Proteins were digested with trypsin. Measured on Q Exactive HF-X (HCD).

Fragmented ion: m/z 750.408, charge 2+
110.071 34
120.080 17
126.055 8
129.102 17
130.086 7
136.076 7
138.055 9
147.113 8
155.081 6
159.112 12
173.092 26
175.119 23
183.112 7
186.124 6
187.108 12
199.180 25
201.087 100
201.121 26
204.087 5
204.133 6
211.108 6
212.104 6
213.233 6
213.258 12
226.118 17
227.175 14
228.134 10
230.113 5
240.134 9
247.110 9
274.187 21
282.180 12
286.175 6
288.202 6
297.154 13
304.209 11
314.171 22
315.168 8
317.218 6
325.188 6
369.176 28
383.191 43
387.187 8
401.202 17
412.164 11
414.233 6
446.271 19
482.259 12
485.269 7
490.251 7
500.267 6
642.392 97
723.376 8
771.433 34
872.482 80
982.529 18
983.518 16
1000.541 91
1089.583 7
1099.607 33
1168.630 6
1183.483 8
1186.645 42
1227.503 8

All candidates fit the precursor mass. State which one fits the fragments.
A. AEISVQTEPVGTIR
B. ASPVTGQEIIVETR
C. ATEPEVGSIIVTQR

AEISVQTEPVGTIR, listed as A. Matched b and y ion counts: 13 for A, 1 for B and 2 for C.

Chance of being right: 99%
Marked peaks: 201.087 b2; 642.392 y6; 1000.541 y9; 872.482 y8; 383.191 b4-H2O; 1186.645 y11; 771.433 y7; 1099.607 y10; 201.121 IS internal; 173.092 a2; 175.119 y1; 314.171 b3; 446.271 y4; 982.529 y9-H2O; 401.202 b4; 983.518 y9-NH3; 297.154 SVQ-H2O internal; 482.259 b5-H2O; 159.112 SV-CO internal; 187.108 SV internal; 228.134 VQ internal; 315.168 SVQ internal; 183.112 IS-H2O internal; 212.104 QT-H2O internal; 286.175 a3; 500.267 b5; 288.202 y2; 1168.630 y11-H2O; 230.113 QT internal